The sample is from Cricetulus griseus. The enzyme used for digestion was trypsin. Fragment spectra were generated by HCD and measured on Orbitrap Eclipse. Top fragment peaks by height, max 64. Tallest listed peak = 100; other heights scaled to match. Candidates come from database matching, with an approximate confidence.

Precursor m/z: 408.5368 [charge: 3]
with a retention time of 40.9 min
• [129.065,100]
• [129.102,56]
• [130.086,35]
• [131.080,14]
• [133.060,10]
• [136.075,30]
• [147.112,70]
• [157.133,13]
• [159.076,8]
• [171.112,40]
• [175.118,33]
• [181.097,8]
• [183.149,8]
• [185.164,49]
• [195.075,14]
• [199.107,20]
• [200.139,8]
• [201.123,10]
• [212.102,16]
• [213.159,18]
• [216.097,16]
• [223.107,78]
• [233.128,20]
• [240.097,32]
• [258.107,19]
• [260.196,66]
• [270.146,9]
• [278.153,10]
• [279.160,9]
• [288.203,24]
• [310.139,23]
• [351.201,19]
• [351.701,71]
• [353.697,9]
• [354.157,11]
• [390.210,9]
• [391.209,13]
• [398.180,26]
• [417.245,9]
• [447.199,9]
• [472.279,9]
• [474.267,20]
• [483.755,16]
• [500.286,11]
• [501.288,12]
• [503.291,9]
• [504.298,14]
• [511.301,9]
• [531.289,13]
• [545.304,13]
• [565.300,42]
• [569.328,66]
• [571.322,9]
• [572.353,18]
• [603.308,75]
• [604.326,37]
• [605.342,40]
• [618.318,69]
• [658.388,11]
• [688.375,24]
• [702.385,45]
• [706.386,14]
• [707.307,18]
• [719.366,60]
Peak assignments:
m/z 129.10: y1-H2O
m/z 130.09: y1-NH3
m/z 136.08: imm. Y
m/z 147.11: y1
m/z 240.10: b2-H2O
m/z 258.11: b2
m/z 260.20: y2
m/z 310.14: int(PPD)
m/z 353.70: y6++
m/z 398.18: int(PYH)
m/z 447.20: int(HPPD)
m/z 472.28: y4
m/z 483.76: y8++
m/z 569.33: y5
m/z 688.38: y6-H2O
m/z 706.39: y6
First choice: EQPYHPPDIK (prob. 99%)
Mass error: -7.9 ppm | Bonds covered: 6 of 9 | Neutral mass: 1222.589 Da | Order taken from the database: E1-Q2, P3-Y4, P7-D8